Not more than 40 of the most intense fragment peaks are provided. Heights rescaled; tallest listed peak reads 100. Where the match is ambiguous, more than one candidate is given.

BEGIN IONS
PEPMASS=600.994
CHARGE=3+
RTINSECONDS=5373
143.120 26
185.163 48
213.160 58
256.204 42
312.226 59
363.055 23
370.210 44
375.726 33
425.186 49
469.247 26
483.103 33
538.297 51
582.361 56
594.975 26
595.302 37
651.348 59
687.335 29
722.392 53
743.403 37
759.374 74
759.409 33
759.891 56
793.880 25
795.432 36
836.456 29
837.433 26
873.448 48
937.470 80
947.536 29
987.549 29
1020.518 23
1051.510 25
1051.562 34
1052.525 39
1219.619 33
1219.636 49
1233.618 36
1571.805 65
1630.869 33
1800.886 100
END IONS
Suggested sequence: VIVVGNPANTNALIM(ox)MK
P(correct): 0.55
Runners-up: VIVVGNPANTNALIMM(ox)K - 0.45
Same sequence; the site is what is uncertain.
Taxon: Fasciola hepatica
What each peak is, assuming the first:
- a2, 185.163
- b2, 213.160
- b3, 312.226
- int(VVGN), 370.210
- y3, 425.186
- y8^2, 469.247
- b6, 582.361
- y5, 651.348
- y13-NH3^2, 687.335
- y6, 722.392
- y8, 937.470
- b10-H2O, 947.536
- y9, 1051.510
- y11, 1219.619
- y15-NH3, 1571.805

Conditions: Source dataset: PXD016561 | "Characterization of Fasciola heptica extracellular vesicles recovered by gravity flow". The analysed material came from Fasciola hepatica. Recorded for this sample: material: extracellular vesicles from excretory-secretory products; time: adult stage, 5 h culture; extract: gravity flow dialysis isolation. The peptides come from proteins digested with trypsin.